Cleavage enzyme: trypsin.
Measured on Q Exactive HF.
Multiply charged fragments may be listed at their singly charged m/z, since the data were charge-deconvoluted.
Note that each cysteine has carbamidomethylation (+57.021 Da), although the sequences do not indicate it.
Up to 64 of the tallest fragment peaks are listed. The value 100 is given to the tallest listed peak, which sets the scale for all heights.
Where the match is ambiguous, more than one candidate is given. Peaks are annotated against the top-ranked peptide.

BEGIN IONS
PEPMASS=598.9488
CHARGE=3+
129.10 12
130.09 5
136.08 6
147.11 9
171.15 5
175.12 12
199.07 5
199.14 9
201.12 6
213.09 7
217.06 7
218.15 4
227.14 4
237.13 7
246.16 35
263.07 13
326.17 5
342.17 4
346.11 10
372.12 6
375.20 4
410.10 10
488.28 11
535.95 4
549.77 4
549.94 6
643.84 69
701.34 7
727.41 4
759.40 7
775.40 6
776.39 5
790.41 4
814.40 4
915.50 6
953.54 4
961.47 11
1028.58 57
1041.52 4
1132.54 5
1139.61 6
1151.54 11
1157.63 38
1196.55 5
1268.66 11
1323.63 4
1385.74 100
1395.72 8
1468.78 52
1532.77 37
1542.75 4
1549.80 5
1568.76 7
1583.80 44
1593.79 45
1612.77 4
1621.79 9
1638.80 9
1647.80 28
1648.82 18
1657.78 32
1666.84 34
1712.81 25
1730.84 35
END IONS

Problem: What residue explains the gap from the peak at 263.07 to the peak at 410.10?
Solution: The gap is 147.03, which matches methionine (M) with oxidation, residue mass 147.04.

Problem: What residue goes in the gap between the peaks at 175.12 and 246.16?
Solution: Peak-to-peak difference 71.04; matches alanine (A), residue mass 71.04.

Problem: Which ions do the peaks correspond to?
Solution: 175.12 y1 +R, 246.16 y2 +A, 375.20 y3 +E, 488.28 y4 +L, 759.40 y7 +DGV, 915.50 y8 +R, 1028.58 y9 +L, 1157.63 y10 +E, 643.84 y11^2 +E, 1385.74 y12 +V, 1532.77 y13 +M[Oxidation], 1647.80 y14 +D, 549.94 y14^3, 263.07 b2 +M[Oxidation]D, 410.10 b3 +M[Oxidation], 1139.61 y10-H2O, 1268.66 y11-H2O, 1468.78 y13-CH4SO, 1583.80 y14-CH4SO, 199.07 b2-CH4SO, 346.11 b3-CH4SO

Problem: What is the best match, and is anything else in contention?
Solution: M[Oxidation]DM[Oxidation]VEELRDGVLEAR, probability 99%